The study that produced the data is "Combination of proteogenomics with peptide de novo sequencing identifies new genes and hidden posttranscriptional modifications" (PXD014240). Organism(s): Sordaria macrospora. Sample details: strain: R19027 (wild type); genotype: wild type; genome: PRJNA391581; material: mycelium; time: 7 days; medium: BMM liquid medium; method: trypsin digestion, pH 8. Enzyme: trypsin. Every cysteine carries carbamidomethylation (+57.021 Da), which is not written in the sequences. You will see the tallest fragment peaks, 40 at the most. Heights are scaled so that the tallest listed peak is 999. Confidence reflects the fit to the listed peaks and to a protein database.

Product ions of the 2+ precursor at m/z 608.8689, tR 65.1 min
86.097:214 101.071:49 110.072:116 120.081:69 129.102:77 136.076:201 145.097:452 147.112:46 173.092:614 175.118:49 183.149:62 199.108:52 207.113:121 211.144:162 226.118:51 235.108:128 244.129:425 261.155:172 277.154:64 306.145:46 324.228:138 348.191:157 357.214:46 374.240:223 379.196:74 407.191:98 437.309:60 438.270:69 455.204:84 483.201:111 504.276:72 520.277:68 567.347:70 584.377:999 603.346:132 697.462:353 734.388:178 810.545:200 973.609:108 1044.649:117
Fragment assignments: L/I immonium 86.097, y1-H2O 129.102, Y immonium 136.076, a2 145.097, y1 147.112, b2 173.092, internal IP-CO 183.149, internal AY-CO 207.113, internal IP 211.144, b3-H2O 226.118, internal AY 235.108, b3 244.129, y2 261.155, internal YL 277.154, internal AAY 306.145, internal LIP 324.228, internal AYL 348.191, y3-NH3 357.214, y3 374.240, a4 379.196, b4 407.191, internal LIPI 437.309, internal PIIN 438.270, b5 520.277, y5-NH3 567.347, y5 584.377, y6 697.462, y7 810.545, y8 973.609, y9 1044.649
Assignment: TAAYLIPIINK - confident
Mods: none
Elemental formula: C58H97N13O15
Error: +0.4 ppm
Cleavages seen: 8 of 10
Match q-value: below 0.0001